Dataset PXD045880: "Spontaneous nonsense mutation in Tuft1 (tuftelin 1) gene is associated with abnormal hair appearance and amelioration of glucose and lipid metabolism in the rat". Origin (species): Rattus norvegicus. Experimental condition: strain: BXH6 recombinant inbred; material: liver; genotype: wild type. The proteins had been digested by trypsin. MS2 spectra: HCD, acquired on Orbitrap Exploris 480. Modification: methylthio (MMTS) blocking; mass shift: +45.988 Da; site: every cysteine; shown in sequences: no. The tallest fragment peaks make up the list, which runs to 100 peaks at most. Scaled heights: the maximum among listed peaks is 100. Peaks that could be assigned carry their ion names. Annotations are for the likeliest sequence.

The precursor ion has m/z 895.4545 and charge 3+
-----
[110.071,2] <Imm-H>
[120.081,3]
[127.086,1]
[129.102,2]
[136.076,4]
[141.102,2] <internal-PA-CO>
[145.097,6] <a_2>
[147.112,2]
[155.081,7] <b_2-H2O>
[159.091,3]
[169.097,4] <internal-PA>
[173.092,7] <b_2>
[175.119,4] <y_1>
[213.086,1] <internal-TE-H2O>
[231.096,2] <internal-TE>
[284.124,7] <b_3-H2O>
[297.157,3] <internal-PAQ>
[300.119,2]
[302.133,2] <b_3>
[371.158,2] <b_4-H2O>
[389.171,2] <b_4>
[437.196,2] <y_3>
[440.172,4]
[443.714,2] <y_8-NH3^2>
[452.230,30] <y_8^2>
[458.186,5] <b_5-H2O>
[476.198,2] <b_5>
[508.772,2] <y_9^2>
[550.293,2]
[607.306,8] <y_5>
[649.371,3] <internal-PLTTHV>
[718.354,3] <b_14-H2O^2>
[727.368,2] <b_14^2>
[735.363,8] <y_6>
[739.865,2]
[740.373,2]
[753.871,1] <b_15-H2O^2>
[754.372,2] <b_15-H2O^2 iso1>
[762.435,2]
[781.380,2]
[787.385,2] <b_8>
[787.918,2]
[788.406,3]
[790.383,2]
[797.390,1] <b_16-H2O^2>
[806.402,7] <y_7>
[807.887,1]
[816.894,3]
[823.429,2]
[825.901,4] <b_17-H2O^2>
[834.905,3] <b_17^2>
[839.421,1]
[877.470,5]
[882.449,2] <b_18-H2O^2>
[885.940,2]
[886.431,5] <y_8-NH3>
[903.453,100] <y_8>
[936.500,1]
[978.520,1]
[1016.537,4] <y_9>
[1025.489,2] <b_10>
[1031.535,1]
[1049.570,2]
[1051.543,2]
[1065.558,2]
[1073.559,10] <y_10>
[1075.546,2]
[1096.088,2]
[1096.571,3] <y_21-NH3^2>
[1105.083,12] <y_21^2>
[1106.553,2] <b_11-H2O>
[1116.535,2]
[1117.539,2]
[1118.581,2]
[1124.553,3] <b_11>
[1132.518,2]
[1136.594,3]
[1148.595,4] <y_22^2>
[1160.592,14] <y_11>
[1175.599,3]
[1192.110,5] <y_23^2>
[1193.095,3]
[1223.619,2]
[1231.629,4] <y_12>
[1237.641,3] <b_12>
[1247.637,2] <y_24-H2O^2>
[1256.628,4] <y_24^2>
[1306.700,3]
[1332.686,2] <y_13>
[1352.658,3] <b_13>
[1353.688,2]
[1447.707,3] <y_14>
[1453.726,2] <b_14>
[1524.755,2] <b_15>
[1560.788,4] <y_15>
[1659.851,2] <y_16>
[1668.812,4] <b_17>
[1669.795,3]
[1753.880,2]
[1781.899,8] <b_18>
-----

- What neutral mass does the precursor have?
  It comes to 2683.342 Da, via (m/z − 1.00728) × 3.

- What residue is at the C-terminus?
  Residue: arginine (R).

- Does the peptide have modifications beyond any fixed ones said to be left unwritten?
  None.

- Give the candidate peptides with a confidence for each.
  #1 ATESSPLTTHVLDTASGLPAQGLCLR | secure, 99%

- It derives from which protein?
  5-hydroxyisourate hydrolase (RGD1309350_predicted, A6HXK1), residues 43 to 68; number of other genes with the same peptide: 1.

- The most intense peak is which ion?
  Ion y_8 is the peak at m/z 903.453: the last 8 residues (PAQGLCLR), charge 1+.

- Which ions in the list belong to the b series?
  b2, b3, b4, b5, b8, b10, b11, b12, b13, b14, b15, b17 and b18.

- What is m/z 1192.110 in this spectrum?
  The ion at m/z 1192.110 is y_23^2, corresponding to the last 23 residues (SSPLTTHVLDTASGLPAQGLCLR), charge 2+.